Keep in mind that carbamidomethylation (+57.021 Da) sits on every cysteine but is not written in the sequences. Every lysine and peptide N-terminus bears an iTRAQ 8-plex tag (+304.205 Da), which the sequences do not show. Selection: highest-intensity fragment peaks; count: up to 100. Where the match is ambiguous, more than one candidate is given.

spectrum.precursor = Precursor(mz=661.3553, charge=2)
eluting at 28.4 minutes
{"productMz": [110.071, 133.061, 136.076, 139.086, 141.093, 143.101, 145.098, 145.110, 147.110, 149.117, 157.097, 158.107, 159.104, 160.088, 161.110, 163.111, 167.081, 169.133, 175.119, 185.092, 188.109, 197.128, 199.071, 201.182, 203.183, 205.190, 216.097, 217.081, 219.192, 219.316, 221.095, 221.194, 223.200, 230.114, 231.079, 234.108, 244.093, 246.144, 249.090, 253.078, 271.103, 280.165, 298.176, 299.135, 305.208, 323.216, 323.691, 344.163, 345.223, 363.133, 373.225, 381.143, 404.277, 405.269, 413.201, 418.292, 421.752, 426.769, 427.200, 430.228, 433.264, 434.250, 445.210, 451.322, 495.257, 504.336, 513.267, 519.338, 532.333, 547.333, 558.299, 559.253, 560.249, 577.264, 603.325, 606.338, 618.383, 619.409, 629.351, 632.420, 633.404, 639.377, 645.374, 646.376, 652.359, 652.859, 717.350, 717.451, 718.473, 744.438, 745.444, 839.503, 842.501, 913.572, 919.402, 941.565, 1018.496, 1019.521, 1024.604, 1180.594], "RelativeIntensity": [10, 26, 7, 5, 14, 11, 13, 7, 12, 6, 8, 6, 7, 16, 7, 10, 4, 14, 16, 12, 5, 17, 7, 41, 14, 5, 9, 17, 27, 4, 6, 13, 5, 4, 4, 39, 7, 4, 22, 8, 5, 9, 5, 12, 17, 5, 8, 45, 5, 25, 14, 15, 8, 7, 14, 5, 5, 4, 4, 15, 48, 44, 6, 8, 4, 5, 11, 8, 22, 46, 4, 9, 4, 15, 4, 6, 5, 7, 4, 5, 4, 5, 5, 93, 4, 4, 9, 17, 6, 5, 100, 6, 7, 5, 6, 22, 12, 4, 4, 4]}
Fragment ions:
| m/z | ion |
|---|---|
| 133.061 | y1 |
| 216.097 | y2-H2O |
| 217.081 | y2-NH3 |
| 234.108 | y2 |
| 305.208 | tag ion |
| 344.163 | internal PVM[Oxidation] |
| 363.133 | y3-H2O |
| 381.143 | y3 |
| 405.269 | a1 |
| 433.264 | b1 |
| 445.210 | internal PVM[Oxidation]T |
| 504.336 | a2 |
| 513.267 | y5-CH4SO |
| 532.333 | b2 |
| 559.253 | y5-H2O |
| 560.249 | y5-NH3 |
| 577.264 | y5 |
| 618.383 | a3 |
| 629.351 | b3-NH3 |
| 646.376 | b3 |
| 652.359 | prec-H2O 2+ |
| 652.859 | prec-H2O 2+ isotope |
| 717.451 | a4 |
| 745.444 | b4 |
| 842.501 | b5 |
| 913.572 | a6 |
| 941.565 | b6 |
| 1024.604 | b7-CH4SO |
Interpretation: QVNVPVM[Oxidation]TN (confident, 99%)
Mods: oxidation on M7; Chemical formula: C49[13C]7H96N15[15N]O18S; Theoretical neutral mass: 1320.7014 Da; Matched intensity: 46%; Cleavages seen: 8 of 8; Precursor neutral mass: 1320.696 Da

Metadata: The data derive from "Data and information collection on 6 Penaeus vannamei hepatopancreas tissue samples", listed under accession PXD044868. The sample was prepared from Penaeus vannamei. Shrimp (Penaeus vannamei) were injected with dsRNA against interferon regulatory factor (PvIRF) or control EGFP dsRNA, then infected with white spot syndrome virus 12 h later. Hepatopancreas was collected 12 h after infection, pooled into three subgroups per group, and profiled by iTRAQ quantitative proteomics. Hepatopancreas protein extraction, iTRAQ labelling of pooled subgroups (3 per group), LC-MS/MS on a Q Exactive HF. Sample conditions: material: hepatopancreas; treatment: white spot syndrome virus infection; time: 12 h post infection. Peptides were produced with trypsin as the protease. Mass spectrometer used: Q Exactive HF.